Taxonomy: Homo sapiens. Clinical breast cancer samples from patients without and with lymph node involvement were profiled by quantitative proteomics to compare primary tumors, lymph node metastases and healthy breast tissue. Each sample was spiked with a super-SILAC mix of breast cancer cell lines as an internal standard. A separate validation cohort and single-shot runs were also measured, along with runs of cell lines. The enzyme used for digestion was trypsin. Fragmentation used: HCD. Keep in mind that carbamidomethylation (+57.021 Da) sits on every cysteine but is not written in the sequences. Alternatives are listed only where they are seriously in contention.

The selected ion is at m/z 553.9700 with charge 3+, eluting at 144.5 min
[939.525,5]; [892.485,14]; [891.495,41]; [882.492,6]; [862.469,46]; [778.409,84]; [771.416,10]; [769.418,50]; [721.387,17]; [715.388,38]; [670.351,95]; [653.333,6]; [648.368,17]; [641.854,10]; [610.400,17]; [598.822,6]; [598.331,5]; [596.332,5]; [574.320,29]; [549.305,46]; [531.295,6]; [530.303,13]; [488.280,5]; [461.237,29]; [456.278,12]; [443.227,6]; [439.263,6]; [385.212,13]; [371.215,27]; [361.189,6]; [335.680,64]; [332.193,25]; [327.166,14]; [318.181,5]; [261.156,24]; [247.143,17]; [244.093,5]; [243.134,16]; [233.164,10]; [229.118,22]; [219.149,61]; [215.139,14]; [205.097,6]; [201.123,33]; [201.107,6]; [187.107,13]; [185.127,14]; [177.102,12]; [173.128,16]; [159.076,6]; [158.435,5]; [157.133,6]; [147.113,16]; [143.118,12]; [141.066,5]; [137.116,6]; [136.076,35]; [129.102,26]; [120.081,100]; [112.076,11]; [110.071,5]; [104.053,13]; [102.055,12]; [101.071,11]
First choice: (ac)-KKQQDVLGFLEANK, probability 90%
Formula: C74H122N20O23
Calculated monoisotopic mass: 1658.8992 Da
Mass error: -6.6 ppm
Explained intensity: 56%
Bonds covered: 9 of 13
Protein: Adapter SH3BGRL (SH3BGRL, O75368)
Species: Homo sapiens
Observed mass: 1658.888 Da
Order not fixed by the main ion series: K1-D5
Peak assignments: 101.071: imm Q; 102.055: imm E; 120.081: imm F; 129.102: y1-H2O; 143.118: a1; 147.113: y1; 177.102: GF-CO internal; 205.097: GF internal; 215.139: LE-CO internal; 243.134: LE internal; 244.093: QD internal; 261.156: y2; 318.181: LGF internal; 327.166: b5-NH3^2; 332.193: y3; 335.680: b5^2; 385.212: b6^2; 443.227: y4-H2O; 461.237: y4; 574.320: y5; 670.351: b5; 721.387: y6; 769.418: b6; 778.409: y7; 891.495: y8; 939.525: b8